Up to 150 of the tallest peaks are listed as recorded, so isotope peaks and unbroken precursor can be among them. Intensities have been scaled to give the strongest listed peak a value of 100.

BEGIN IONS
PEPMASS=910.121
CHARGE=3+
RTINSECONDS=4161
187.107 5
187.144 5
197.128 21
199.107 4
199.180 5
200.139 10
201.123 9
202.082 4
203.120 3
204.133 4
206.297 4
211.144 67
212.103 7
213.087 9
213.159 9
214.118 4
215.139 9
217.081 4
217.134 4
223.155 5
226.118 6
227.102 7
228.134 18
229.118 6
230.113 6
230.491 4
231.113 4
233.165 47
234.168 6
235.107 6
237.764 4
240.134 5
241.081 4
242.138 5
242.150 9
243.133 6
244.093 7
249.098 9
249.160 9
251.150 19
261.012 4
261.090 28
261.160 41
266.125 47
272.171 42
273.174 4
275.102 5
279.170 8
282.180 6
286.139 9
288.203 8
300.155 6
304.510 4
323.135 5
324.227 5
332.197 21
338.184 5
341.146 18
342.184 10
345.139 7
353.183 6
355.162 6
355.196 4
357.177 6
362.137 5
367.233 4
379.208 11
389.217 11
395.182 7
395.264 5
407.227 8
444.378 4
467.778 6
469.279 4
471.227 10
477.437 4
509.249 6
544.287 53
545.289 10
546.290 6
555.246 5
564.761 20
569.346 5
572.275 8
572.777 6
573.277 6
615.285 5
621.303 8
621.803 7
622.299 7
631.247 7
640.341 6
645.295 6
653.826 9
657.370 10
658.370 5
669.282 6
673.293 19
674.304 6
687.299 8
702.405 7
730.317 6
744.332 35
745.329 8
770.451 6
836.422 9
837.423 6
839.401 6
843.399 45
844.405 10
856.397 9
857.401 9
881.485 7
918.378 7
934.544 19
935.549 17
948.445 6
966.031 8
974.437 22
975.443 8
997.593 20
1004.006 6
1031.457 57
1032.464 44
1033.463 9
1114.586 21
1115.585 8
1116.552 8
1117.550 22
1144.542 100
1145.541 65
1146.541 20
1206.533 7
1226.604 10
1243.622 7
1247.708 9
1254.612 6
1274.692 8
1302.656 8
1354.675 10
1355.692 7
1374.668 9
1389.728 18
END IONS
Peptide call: IDGSYHAVMGLPLMETDQLLHQFL
ID confidence: almost certain, 99%
PTMs: none | Molecular formula: C123H190N30O36S2 | Intensity explained: 45% | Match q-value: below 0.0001 | Species: Aliivibrio salmonicida | Observed mass: 2727.341 Da
Fragment ions:
mz,ion
279.170,y(2)
407.227,y(3)
544.287,y(4)
657.370,y(5)
770.451,y(6)
1114.586,y(9)
1243.622,y(10)
1374.668,y(11)
229.118,b(2)
286.139,b(3)
673.293,b(6)
744.332,b(7)
843.399,b(8)
974.437,b(9)
1031.457,b(10)
1144.542,b(11)
621.303,b(12)²⁺
1354.675,b(13)
389.217,y(3)-H2O
640.341,y(5)-NH3
881.485,y(7)-NH3
1226.604,y(10)-NH3
355.162,b(4)-H2O
201.123,a(2)
645.295,a(6)
1116.552,a(11)
324.227,int LPL
342.184,int PLM
345.139,int TDQ
357.177,int DQL
362.137,int MET
379.208,int LHQ
471.227,int PLME
572.275,int PLMET
687.299,int PLMETD
545.289,y(4) iso1
573.277,int PLMET iso1
621.803,b(12)²⁺ iso1
622.299,b(12)²⁺ iso2
658.370,y(5) iso1
745.329,b(7) iso1
844.405,b(8) iso1
975.443,b(9) iso1
1032.464,b(10) iso1
1033.463,b(10) iso2
1115.585,y(9) iso1
1145.541,b(11) iso1
1146.541,b(11) iso2
Looks chimeric with: FIAVDFEPVVAEILEK [z=2] - b(2) 261.160, b(3) 332.197, b(5) 546.290, y(6) 702.405, y(9) 997.593

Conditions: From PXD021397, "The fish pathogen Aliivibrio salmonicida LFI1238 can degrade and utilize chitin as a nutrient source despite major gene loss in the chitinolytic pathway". The sample is from Aliivibrio salmonicida LFI1238. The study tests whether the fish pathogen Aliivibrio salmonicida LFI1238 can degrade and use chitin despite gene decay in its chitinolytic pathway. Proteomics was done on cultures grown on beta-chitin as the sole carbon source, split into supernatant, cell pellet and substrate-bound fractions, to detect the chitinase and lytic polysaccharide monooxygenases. Recorded for this sample: strain: LFI1238; medium: minimal medium with 1% beta-chitin as sole carbon source; time: mid-exponential phase. Proteins were proteolysed with trypsin. Instrument: Q Exactive (fragmentation by HCD).